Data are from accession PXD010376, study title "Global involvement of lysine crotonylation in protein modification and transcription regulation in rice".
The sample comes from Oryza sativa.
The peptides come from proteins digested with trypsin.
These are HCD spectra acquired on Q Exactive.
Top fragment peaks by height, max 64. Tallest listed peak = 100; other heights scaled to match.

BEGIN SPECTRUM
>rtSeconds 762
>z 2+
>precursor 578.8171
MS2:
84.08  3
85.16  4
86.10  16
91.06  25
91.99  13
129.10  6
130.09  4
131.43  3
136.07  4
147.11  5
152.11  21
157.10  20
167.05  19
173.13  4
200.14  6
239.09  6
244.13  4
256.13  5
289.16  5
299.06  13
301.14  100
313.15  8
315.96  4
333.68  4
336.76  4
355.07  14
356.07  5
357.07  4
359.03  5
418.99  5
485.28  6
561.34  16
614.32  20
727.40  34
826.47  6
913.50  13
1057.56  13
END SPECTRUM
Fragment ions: 86.10 -> L/I immonium; 129.10 -> a2; 157.10 -> b2; 244.13 -> b3; 289.16 -> y3; 313.15 -> b4-H2O; 485.28 -> y4; 614.32 -> y5; 727.40 -> y6; 826.47 -> y7; 913.50 -> y8; 1057.56 -> y10
Likeliest peptide: VGSSVIEK[Crotonyl]GGR (probable)
Elemental formula: C49H85N15O17
Neutral mass: 1155.620 Da